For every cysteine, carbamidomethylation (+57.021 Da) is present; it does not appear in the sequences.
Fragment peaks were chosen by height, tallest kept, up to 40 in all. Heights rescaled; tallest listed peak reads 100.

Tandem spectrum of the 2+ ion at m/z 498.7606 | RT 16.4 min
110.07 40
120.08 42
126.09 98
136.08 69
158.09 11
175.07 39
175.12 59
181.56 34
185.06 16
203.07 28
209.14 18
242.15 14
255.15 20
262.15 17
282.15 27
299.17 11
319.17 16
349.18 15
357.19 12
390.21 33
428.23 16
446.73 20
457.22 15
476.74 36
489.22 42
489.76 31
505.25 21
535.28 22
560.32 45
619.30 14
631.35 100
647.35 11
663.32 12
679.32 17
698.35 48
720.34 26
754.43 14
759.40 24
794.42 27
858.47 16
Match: QK[Acetyl]YSVSSR
ID confidence: firm
Next best: none
Monoisotopic mass: 995.5036 Da
Error: +3.0 ppm
Bonds covered: 5 of 7
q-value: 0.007
Taxon: Saccharomyces cerevisiae
Order taken from the database: Q1-K2, S4-V5
Annotation: 126.09 imm. K(ac)-NH3, 136.08 imm. Y, 158.09 y1-NH3, 175.12 y1, 262.15 y2, 282.15 b2-NH3, 299.17 b2, 349.18 y3, 489.76 precursor-H2O²⁺, 535.28 y5, 698.35 y6

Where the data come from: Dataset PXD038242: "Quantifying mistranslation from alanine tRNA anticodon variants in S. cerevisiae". This sample is of Saccharomyces cerevisiae origin. Conditions of this sample: material: cells; medium: medium lacking leucine and uracil. Digest: trypsin. Measured on Orbitrap Eclipse (HCD).